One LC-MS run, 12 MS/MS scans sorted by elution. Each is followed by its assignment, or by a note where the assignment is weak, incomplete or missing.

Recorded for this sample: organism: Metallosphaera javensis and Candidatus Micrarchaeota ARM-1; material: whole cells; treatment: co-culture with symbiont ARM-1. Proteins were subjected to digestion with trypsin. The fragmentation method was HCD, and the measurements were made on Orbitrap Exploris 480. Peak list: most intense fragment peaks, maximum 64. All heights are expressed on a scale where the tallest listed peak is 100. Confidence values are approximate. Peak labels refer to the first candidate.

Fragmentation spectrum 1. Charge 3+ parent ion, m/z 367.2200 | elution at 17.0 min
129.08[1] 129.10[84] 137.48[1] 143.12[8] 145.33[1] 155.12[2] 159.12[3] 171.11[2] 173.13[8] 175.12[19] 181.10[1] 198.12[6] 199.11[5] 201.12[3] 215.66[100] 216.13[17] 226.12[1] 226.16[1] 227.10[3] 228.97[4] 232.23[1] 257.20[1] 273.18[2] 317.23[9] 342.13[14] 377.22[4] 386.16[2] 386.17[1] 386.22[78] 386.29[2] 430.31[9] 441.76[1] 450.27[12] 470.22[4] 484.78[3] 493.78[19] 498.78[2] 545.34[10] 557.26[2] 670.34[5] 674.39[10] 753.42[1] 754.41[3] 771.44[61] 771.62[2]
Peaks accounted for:
175.12,y1
317.23,y2
159.12,y2^2
430.31,y3
215.66,y3^2
545.34,y4
273.18,y4^2
674.39,y5
771.44,y6
386.22,y6^2
450.27,y7^2
493.78,y8^2
201.12,b2
670.34,b6
753.42,y6-H2O
754.41,y6-NH3
377.22,y6-H2O^2
441.76,y7-NH3^2
484.78,y8-H2O^2
173.13,a2
198.12,internal SK-H2O
199.11,internal PE-CO
216.13,internal SK
226.16,internal KP
227.10,internal PE
342.13,internal PED
470.22,internal KPED
Possible peptides:
1) LSKPEDIK(+14.02)R | good
Theoretical neutral mass: 1098.6397 Da | Bond coverage: 8 of 8 | Measured neutral mass: 1098.638 Da

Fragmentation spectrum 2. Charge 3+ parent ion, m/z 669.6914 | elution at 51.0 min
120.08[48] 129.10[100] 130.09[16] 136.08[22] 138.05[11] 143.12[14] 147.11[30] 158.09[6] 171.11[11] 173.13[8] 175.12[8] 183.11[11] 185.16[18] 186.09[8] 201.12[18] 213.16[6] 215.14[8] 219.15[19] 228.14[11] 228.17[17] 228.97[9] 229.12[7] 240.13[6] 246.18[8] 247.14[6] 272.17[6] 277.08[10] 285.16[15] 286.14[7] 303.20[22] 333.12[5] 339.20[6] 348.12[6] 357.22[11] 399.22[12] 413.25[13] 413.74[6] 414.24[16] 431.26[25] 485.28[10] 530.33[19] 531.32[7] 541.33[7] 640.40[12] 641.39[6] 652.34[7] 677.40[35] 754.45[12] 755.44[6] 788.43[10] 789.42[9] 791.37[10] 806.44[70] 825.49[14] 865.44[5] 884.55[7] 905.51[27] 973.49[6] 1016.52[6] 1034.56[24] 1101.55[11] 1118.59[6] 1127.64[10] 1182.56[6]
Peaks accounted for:
147.11,y1
246.18,y2
303.20,y3
431.26,y4
530.33,y5
677.40,y6
339.20,y6^2
806.44,y7
905.51,y8
1034.56,y9
228.17,b2
357.22,b3
640.40,b6
754.45,b7
825.49,b8
413.25,b8^2
1101.55,b10
129.10,y1-H2O
130.09,y1-NH3
414.24,y4-NH3
788.43,y7-H2O
789.42,y7-NH3
143.12,internal LG-CO
158.09,internal NA-CO
171.11,internal LG
186.09,internal NA
201.12,internal EV-CO
219.15,internal FV-CO
228.14,internal LN
229.12,internal EV
247.14,internal FV
277.08,internal M(+15.99)E
285.16,internal GLN
333.12,internal NAM(+15.99)
348.12,internal AM(+15.99)E
120.08,Imm-F
Possible peptides:
1) VKELGLNAM(+15.99)EVEFVQGVK at M+1 | firm
Theoretical neutral mass: 2005.0554 Da | Bond coverage: 14 of 17 | Measured neutral mass: 2006.052 Da (M+1 peak)

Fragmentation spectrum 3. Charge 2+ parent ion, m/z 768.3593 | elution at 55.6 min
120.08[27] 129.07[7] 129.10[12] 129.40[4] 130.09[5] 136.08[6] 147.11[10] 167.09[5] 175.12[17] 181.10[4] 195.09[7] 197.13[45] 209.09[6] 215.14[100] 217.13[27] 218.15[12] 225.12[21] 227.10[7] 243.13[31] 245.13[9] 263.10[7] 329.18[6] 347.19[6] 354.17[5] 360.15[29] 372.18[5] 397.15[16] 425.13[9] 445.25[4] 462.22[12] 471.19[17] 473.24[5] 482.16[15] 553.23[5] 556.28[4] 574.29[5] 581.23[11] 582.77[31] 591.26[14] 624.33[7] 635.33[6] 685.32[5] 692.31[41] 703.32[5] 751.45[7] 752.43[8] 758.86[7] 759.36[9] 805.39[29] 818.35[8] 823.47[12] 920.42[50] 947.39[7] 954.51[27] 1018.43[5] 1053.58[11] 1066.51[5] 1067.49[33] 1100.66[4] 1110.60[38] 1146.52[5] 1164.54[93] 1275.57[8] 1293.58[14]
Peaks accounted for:
147.11,y1
218.15,y2
347.19,y3
462.22,y4
692.31,y6
805.39,y7
920.42,y8
1067.49,y9
1164.54,y10
582.77,y10^2
1293.58,y11
243.13,b2
372.18,b3
129.10,y1-H2O
130.09,y1-NH3
329.18,y3-H2O
1146.52,y10-H2O
1275.57,y11-H2O
225.12,b2-H2O
354.17,b3-H2O
215.14,a2
209.09,internal EP-H2O
217.13,internal PF-CO
227.10,internal EP
245.13,internal PF
263.10,internal FD
360.15,internal PFD
473.24,internal PFDL
703.32,internal PFDLSE(+14.02)
120.08,Imm-F
Possible peptides:
1) EIEPFDLSE(+14.02)DEAK | tentative
Measured neutral mass: 1534.704 Da

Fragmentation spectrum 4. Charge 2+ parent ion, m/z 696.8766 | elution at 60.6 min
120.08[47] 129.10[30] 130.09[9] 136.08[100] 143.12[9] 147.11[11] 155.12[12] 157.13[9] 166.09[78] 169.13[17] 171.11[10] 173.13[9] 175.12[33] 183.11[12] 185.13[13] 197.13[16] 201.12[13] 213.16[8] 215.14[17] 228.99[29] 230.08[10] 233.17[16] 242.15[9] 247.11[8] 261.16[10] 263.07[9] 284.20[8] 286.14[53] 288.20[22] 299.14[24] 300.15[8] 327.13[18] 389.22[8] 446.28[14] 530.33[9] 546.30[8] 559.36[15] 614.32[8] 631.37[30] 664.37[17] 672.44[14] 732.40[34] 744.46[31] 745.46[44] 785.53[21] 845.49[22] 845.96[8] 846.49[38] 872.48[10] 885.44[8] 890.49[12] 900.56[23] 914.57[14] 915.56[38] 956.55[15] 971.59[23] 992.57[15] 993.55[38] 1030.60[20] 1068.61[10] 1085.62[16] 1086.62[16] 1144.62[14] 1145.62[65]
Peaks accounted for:
175.12,y1
288.20,y2
530.33,y4
631.37,y5
744.46,y6
914.57,y8
1144.62,y10
247.11,b2
183.11,b2-CH4SO
745.46,y6 isotope
915.56,y8 isotope
1145.62,y10 isotope
Possible peptides:
1) VM(+15.99)DDGILTLEIR at M+2 | fair
Measured neutral mass: 1391.739 Da (M+2 peak)

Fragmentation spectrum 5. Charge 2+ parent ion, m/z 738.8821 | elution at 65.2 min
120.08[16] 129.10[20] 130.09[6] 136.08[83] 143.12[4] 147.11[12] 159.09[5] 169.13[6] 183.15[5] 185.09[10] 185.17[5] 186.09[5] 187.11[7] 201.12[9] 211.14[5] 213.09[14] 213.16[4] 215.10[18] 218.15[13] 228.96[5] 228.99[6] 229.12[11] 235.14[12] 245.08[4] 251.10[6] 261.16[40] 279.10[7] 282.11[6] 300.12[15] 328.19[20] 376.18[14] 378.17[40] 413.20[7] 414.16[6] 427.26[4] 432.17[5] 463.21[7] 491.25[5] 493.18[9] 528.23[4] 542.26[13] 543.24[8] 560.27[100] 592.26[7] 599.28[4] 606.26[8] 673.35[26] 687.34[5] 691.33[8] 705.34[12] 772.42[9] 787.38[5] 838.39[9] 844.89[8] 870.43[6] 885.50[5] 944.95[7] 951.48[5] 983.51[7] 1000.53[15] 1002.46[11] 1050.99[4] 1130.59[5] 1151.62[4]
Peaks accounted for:
147.11,y1
261.16,y2
376.18,y3
560.27,y5
673.35,y6
772.42,y7
885.50,y8
1000.53,y9
215.10,b2
378.17,b3
592.26,b5
705.34,b6
129.10,y1-H2O
130.09,y1-NH3
542.26,y5-H2O
543.24,y5-NH3
983.51,y9-NH3
687.34,b6-H2O
187.11,a2
183.15,internal IP-CO
185.09,internal PS
185.17,internal LV-CO
201.12,internal DL-CO
211.14,internal IP
213.16,internal LV
229.12,internal DL
251.10,internal DY-CO
279.10,internal DY
282.11,internal PSN(+0.98)-H2O
300.12,internal PSN(+0.98)
328.19,internal VDL
413.20,internal IPSN(+0.98)
414.16,internal PSN(+0.98)N
427.26,internal VDLV
491.25,internal YVDL
136.08,Imm-Y
Possible peptides:
1) VDYVDLVIPSN(+0.98)NK | good
2) VDYVDLVIPSNN(+0.98)K | speculative
Localization is not certain.
Theoretical neutral mass: 1475.7508 Da | Bond coverage: 10 of 12 | Measured neutral mass: 1475.750 Da

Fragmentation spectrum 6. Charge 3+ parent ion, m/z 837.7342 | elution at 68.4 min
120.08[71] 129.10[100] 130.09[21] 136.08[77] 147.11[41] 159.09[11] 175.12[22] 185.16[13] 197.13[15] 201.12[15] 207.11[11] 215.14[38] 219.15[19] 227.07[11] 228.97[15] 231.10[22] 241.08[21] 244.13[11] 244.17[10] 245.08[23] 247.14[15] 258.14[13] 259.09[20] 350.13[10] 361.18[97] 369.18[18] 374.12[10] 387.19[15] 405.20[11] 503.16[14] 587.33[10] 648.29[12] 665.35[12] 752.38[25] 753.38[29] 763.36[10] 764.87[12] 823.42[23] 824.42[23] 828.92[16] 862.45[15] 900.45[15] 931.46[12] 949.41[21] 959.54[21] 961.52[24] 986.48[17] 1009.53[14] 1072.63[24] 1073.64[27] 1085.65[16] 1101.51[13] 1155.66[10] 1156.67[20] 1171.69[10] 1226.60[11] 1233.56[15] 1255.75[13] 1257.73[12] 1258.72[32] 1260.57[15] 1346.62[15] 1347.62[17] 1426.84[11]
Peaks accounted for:
147.11,y1
405.20,y3
665.35,y5
752.38,y6
823.42,y7
986.48,y8
1101.51,y9
1346.62,y12
259.09,b2
129.10,y1-H2O
130.09,y1-NH3
258.14,y2-H2O
387.19,y3-H2O
241.08,b2-H2O
231.10,a2
244.13,internal VSG
350.13,internal DYA
120.08,Imm-F
136.08,Imm-Y
753.38,y6 isotope
1347.62,y12 isotope
Possible peptides:
1) EEGIDKIFMVSGTDYASFIEEK at M+3 | good
Theoretical neutral mass: 2507.1778 Da | Bond coverage: 9 of 21 | Measured neutral mass: 2510.181 Da (M+3 peak)

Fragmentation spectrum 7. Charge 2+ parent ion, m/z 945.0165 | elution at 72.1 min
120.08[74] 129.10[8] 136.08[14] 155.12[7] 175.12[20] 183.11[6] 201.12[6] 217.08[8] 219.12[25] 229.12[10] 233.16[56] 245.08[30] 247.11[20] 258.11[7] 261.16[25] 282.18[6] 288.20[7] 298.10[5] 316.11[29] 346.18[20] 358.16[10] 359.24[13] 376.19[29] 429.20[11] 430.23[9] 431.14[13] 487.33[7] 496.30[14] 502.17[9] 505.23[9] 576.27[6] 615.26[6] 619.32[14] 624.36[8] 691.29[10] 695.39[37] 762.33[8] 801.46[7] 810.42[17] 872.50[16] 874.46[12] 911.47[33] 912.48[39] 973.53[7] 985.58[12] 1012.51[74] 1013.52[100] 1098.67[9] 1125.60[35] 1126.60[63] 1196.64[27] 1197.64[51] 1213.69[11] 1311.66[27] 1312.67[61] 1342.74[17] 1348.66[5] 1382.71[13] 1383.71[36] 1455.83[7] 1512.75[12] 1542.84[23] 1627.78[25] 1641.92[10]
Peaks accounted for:
487.33,y4
801.46,y7
872.50,y8
985.58,y9
1098.67,y10
1213.69,y11
1342.74,y12
1455.83,y13
1542.84,y14
1641.92,y15
247.11,b2
346.18,b3
129.10,y1-H2O
183.11,b2-CH4SO
282.18,b3-CH4SO
219.12,a2
258.11,internal ADA
358.16,internal LED
Possible peptides:
1) M(+15.99)VVSLEDLLAQADALRK at M+1 | firm
Theoretical neutral mass: 1887.0135 Da | Bond coverage: 10 of 16 | Measured neutral mass: 1888.018 Da (M+1 peak)

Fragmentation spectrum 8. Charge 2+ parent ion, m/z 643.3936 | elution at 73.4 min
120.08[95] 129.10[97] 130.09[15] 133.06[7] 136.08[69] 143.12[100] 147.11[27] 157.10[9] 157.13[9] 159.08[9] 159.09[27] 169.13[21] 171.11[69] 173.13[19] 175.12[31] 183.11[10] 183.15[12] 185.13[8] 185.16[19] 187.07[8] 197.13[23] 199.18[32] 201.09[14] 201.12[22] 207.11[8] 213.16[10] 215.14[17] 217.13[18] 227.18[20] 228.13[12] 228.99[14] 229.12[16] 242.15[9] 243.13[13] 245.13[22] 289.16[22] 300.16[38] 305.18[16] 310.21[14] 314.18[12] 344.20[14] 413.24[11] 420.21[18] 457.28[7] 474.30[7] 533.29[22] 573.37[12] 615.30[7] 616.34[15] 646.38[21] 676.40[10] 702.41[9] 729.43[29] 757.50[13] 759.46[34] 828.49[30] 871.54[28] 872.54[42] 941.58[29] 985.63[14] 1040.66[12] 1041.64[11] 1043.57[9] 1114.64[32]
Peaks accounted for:
175.12,y1
289.16,y2
616.34,y5
729.43,y6
828.49,y7
941.58,y8
1040.66,y9
245.13,b2
344.20,b3
457.28,b4
217.13,a2
310.21,internal PVL
120.08,Imm-F
Possible peptides:
1) FPVLVIVLDNR at M+1 | good
Theoretical neutral mass: 1283.7602 Da | Bond coverage: 7 of 10 | Measured neutral mass: 1284.773 Da (M+1 peak)

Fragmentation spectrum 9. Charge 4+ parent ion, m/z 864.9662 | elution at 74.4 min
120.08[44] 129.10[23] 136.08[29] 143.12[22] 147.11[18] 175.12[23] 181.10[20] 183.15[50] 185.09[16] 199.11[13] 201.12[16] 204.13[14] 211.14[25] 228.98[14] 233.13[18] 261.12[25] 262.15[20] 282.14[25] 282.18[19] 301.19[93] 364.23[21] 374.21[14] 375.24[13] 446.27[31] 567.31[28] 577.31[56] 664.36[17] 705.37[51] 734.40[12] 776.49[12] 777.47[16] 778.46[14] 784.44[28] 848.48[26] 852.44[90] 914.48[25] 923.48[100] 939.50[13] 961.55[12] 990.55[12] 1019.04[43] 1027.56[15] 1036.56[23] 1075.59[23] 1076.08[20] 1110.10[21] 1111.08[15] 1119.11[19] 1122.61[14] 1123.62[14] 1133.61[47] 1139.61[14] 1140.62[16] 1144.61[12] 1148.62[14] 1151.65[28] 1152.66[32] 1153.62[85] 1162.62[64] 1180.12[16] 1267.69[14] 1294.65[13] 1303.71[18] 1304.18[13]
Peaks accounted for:
175.12,y1
262.15,y2
375.24,y3
446.27,y4
577.31,y5
705.37,y6
852.44,y7
923.48,y8
1036.56,y9
1133.61,y10
567.31,y10^2
1180.12,y21^2
914.48,b9
1027.56,b10
848.48,b16^2
1019.04,b19^2
1075.59,b20^2
1119.11,b21^2
1162.62,b22^2
1267.69,b24^2
1110.10,b21-H2O^2
1153.62,b22-H2O^2
183.15,internal PI-CO
185.09,internal SP
201.12,internal SI
211.14,internal PI
282.18,internal PIA
120.08,Imm-F
Possible peptides:
1) AK(+14.02)IGEVMGNLASIQLRPEDLSSPIAFQMAISR | tentative
2) AKIGE(+14.02)VMGNLASIQLRPEDLSSPIAFQMAISR | speculative
Localization is not certain.
Measured neutral mass: 3455.836 Da

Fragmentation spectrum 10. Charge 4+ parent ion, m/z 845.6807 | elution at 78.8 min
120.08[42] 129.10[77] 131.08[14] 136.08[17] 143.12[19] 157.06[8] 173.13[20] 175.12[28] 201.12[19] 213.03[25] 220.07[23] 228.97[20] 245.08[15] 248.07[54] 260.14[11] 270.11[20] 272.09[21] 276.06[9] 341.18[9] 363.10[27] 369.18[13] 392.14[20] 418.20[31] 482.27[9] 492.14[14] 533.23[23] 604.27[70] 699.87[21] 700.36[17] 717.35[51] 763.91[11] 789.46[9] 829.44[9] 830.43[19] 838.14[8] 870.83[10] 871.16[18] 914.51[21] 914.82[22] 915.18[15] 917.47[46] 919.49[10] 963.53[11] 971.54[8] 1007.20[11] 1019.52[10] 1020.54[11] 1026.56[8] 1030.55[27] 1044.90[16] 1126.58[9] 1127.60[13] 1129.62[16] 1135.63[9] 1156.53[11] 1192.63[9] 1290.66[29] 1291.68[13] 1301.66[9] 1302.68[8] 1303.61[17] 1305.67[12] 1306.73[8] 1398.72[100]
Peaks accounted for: no assignments
Possible peptides: no confident match
Measured neutral mass: 3378.694 Da

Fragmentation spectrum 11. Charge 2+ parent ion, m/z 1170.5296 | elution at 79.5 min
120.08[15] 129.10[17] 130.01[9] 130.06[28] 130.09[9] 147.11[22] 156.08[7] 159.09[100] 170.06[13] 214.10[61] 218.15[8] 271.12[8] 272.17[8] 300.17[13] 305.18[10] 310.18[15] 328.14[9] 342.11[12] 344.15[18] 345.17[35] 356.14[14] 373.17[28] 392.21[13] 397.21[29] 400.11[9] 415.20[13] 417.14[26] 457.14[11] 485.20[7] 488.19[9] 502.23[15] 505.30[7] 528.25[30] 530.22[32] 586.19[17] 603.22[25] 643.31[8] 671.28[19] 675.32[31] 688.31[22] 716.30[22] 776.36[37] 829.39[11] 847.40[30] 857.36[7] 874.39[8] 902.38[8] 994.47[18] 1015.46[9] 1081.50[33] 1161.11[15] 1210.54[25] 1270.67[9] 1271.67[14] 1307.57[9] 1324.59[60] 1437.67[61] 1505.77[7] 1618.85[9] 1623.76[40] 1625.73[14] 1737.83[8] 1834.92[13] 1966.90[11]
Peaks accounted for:
147.11,y1
310.18,y2
397.21,y3
528.25,y4
675.32,y5
776.36,y6
847.40,y7
994.47,y8
1081.50,y9
1210.54,y10
1324.59,y11
1437.67,y12
1623.76,y13
1966.90,y16
373.17,b2
488.19,b3
603.22,b4
716.30,b5
902.38,b6
1015.46,b7
129.10,y1-H2O
130.09,y1-NH3
829.39,y7-H2O
1307.57,y11-NH3
345.17,a2
688.31,a5
874.39,a6
272.17,internal LW-CO
300.17,internal LW
344.15,internal DDL
415.20,internal DLW
417.14,internal WDD
530.22,internal WDDL
120.08,Imm-F
159.09,Imm-W
Possible peptides:
1) WWDDLWLNESFATFMSYK at M+1 | firm
Theoretical neutral mass: 2338.0405 Da | Bond coverage: 16 of 17 | Measured neutral mass: 2339.045 Da (M+1 peak)

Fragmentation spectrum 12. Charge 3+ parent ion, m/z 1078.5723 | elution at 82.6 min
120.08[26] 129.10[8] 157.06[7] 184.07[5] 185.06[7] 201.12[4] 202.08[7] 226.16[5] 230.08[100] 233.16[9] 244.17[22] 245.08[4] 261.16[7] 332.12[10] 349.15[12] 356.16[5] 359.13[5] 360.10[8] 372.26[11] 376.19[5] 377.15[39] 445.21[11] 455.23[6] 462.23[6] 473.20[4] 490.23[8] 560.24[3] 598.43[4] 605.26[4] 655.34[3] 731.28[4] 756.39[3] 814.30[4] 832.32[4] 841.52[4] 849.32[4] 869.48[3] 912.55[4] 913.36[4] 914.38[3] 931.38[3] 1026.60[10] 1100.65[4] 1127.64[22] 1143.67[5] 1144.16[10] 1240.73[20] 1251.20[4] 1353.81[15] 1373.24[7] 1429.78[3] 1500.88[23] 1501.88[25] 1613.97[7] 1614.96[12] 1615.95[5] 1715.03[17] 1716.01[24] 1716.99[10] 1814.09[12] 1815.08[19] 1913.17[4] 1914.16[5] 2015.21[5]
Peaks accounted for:
244.17,y2
372.26,y3
598.43,y5
841.52,y7
912.55,y8
1026.60,y9
1127.64,y10
1240.73,y11
1353.81,y12
1500.88,y13
1613.97,y14
1715.03,y15
1814.09,y16
1913.17,y17
1100.65,y20^2
1144.16,y21^2
230.08,b2
377.15,b3
490.23,b4
605.26,b5
129.10,y1-H2O
226.16,y2-H2O
359.13,b3-H2O
473.20,b4-NH3
202.08,a2
349.15,a3
462.23,a4
201.12,internal TV
233.16,internal FL-CO
245.08,internal DE
261.16,internal FL
376.19,internal N(+0.98)FL
120.08,Imm-F
1501.88,y13 isotope
1614.96,y14 isotope
1815.08,y16 isotope
Possible peptides:
1) NN(+0.98)FLDENVSDATVVTLFLLTNANELLKPK | tentative
2) N(+0.98)NFLDENVSDATVVTLFLLTNANELLKPK | tentative
Localization is not certain.
Measured neutral mass: 3232.695 Da